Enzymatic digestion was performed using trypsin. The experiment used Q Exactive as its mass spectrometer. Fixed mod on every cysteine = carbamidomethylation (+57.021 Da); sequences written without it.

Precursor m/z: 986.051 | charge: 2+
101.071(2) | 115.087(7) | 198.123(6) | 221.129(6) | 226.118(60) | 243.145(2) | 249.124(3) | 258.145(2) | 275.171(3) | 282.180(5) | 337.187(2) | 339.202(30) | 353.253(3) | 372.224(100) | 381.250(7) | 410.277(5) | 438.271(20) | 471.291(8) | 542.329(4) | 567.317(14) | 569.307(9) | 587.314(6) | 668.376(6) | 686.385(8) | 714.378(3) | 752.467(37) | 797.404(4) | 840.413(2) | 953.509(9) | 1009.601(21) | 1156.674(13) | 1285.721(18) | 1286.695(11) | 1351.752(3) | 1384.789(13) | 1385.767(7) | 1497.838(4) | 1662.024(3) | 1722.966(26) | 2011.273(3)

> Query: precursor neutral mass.
Multiplying (m/z − 1.00728) by 2 gives a neutral mass of 1970.087 Da.

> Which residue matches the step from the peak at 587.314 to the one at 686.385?
The gap comes to 99.071. The residue that fits is valine (V), residue mass 99.068.

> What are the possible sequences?
1) TFPQLVEFGSIPIAVPQK, probability 99%

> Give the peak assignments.
immonium Q (101.071), internal-PQ-CO (198.123), a2 (221.129), internal-PQ (226.118), b2 (249.124), y2-NH3 (258.145), y2 (275.171), internal-PIA (282.180), internal-PQL (339.202), y3 (372.224), internal-PIAV (381.250), internal-PQLV (438.271), y4 (471.291), y5 (542.329), internal-PQLVE (567.317), b5-H2O (569.307), b5 (587.314), b6-H2O (668.376), b6 (686.385), internal-PQLVEF (714.378), y7 (752.467), b7-H2O (797.404), y10 (1009.601), y11 (1156.674), y12 (1285.721), y13 (1384.789), y16 (1722.966)

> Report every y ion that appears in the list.
y2, y3, y4, y5, y7, y10, y11, y12, y13 and y16.